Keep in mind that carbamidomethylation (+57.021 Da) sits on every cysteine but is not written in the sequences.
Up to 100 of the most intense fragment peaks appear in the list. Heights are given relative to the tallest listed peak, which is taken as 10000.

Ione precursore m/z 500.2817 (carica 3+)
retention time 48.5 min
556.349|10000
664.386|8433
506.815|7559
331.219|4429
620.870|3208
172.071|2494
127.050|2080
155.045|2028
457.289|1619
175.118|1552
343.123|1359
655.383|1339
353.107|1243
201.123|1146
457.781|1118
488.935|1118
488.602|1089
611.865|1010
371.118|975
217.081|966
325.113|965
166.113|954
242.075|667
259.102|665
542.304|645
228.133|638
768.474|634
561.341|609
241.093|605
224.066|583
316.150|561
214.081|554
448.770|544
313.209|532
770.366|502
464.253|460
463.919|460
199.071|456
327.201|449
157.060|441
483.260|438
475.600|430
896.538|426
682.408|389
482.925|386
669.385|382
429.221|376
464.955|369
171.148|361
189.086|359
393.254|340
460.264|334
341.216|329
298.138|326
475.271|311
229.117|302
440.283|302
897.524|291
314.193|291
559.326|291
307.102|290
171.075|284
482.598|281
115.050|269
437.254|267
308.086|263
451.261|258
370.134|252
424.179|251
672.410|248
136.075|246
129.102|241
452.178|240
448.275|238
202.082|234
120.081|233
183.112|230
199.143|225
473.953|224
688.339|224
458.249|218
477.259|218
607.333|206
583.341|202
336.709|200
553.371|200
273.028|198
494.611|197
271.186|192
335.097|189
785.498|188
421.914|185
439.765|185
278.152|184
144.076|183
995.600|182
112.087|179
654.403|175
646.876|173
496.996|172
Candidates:
1) GNSEVVQLLLDRR 0.99
Formula: C63H111N21O21 | Calculated mass: 1497.8263 Da | Error: -2.0 ppm | Share of listed intensity explained: 70% | Backbone bonds with an ion: 9 of 12
Marked peaks: {"175.118": "y1", "331.219": "y2", "166.113": "y2²⁺", "559.326": "y4", "672.410": "y5", "336.709": "y5²⁺", "785.498": "y6", "393.254": "y6²⁺", "506.815": "y8²⁺", "556.349": "y9²⁺", "620.870": "y10²⁺", "664.386": "y11²⁺", "172.071": "b2", "259.102": "b3", "313.209": "y2-H2O", "314.193": "y2-NH3", "429.221": "y3-NH3", "542.304": "y4-NH3", "654.403": "y5-H2O", "655.383": "y5-NH3", "768.474": "y6-NH3", "448.275": "y7-H2O²⁺", "448.770": "y7-NH3²⁺", "995.600": "y8-NH3", "611.865": "y10-H2O²⁺", "155.045": "b2-NH3", "241.093": "b3-H2O", "242.075": "b3-NH3", "370.134": "b4-H2O", "371.118": "b4-NH3", "144.076": "a2", "171.148": "VV-CO internal", "189.086": "SE-CO internal", "199.071": "SE-H2O internal", "199.143": "VV internal", "201.123": "EV-CO internal", "202.082": "NS internal", "217.081": "SE internal", "228.133": "VQ internal", "229.117": "EV internal", "298.138": "SEV-H2O internal", "316.150": "SEV internal", "327.201": "VVQ internal", "341.216": "VQL internal", "440.283": "VVQL internal", "112.087": "immonium R-NH3"}

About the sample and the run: Species sampled: Homo sapiens. Fragmented by HCD.